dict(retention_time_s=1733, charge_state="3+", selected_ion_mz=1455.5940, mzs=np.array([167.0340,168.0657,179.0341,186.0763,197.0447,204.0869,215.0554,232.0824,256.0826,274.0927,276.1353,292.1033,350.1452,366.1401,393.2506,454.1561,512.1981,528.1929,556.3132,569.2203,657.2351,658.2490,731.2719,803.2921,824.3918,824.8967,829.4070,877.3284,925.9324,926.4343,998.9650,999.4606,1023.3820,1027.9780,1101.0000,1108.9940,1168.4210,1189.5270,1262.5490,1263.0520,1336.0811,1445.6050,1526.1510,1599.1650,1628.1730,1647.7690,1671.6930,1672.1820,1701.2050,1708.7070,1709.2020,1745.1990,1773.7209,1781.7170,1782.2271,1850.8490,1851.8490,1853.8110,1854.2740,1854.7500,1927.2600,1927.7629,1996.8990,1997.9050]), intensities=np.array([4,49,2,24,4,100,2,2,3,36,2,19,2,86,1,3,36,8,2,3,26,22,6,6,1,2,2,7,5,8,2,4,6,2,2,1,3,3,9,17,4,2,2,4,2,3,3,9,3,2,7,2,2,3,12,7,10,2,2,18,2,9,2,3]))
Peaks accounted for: y3 = 393.2506, y4 = 556.3132, y7 = 829.4070, y8-NH3 = 926.4343, HexNAc-2H2O = 168.0657, HexNAc-H2O = 186.0763, HexNAc = 204.0869, NeuAc-H2O = 274.0927, NeuAc = 292.1033, HexHexNAc = 366.1401, HexHexNAcFuc = 512.1981, Hex2HexNAc = 528.1929, HexHexNAcNeuAc = 657.2351, Y0(2+) = 824.3918, Y1(2+) = 925.9324, Y1+Fuc(2+) = 998.9650, Y4(2+) = 1189.5270, Y0 = 1647.7690, Y1 = 1850.8490, Y1+Fuc = 1996.8990, int(FQ) = 276.1353, Y0(2+) 13C = 824.8967, Y1+Fuc(2+) 13C = 999.4606, Y1 13C = 1851.8490, Y1+Fuc 13C = 1997.9050
Top hit: LAFQNMN[Glycan:HexNAc5Hex6Fuc1NeuAc2]GSEYFVK via the M+1 peak, fairly high
Modifications: an N-glycan of composition HexNAc5Hex6Fuc1NeuAc2 on N7
Formula: C179H279N25O97S
Explained intensity: 69%
Bonds covered: 3 of 13
Source protein: Mesothelin (MSLN, Q13421)
Position in protein: 490-503
Protein's organism: Homo sapiens
Stretches of unproven order: L1-N7, G8-E10, F12-K14

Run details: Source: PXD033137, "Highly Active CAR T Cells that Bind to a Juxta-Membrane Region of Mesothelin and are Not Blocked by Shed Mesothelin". Taxon: Homo sapiens. Sample details: extract: anti-MSLN affinity-purified shed MSLN, trypsin digest; fraction: fraction 4. Protein digestion was performed with trypsin. What were the spectra measured on? Orbitrap Fusion.